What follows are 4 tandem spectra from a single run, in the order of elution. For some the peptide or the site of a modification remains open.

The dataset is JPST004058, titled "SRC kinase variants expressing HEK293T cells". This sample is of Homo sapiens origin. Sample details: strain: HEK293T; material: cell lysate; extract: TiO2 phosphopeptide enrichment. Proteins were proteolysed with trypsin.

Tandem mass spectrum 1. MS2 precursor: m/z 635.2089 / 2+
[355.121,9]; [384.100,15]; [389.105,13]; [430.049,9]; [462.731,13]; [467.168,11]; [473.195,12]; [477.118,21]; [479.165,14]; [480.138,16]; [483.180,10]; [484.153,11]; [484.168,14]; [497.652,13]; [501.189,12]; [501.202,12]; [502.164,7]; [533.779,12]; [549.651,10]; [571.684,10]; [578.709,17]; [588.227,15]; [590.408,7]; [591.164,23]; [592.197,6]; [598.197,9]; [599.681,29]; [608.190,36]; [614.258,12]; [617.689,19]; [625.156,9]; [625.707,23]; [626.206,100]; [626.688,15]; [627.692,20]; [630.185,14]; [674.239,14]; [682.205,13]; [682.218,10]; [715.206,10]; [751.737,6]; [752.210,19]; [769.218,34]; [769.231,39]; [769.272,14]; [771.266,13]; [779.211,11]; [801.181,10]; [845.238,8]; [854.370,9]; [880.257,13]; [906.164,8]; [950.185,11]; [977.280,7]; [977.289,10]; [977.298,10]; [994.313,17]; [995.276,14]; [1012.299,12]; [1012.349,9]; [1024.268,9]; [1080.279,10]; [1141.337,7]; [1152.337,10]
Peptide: unassigned

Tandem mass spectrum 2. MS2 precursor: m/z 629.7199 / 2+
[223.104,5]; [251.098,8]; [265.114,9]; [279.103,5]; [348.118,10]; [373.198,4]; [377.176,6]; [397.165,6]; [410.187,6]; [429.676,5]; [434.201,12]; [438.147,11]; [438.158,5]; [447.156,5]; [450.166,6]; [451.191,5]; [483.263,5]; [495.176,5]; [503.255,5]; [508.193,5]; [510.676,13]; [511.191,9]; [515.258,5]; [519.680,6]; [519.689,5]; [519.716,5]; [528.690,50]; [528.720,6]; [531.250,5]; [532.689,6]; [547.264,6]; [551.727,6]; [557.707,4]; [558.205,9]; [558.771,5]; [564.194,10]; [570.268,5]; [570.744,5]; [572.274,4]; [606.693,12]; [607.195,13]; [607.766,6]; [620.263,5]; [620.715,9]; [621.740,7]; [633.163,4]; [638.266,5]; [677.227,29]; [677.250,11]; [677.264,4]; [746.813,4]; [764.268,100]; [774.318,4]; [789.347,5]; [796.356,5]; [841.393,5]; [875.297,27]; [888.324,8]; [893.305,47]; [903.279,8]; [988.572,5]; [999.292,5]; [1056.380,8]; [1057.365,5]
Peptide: unassigned

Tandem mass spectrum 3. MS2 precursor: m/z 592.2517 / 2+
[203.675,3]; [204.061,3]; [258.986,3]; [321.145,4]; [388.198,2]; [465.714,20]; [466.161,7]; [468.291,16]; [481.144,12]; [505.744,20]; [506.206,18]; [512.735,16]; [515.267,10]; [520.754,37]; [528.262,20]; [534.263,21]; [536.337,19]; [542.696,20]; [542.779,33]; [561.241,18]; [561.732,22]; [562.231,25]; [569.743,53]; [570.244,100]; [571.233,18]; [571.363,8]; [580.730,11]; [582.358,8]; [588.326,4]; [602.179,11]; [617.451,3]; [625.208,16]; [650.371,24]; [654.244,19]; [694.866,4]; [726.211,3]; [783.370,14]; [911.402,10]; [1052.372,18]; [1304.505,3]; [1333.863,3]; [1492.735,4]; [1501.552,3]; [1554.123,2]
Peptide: unassigned

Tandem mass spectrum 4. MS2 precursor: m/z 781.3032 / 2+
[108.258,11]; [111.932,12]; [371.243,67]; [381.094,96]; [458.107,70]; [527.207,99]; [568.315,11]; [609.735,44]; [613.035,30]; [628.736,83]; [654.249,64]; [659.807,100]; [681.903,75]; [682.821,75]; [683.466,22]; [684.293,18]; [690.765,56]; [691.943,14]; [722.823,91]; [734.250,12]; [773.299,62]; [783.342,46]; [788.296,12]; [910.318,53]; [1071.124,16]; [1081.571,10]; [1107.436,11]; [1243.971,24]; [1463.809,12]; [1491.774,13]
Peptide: no confident match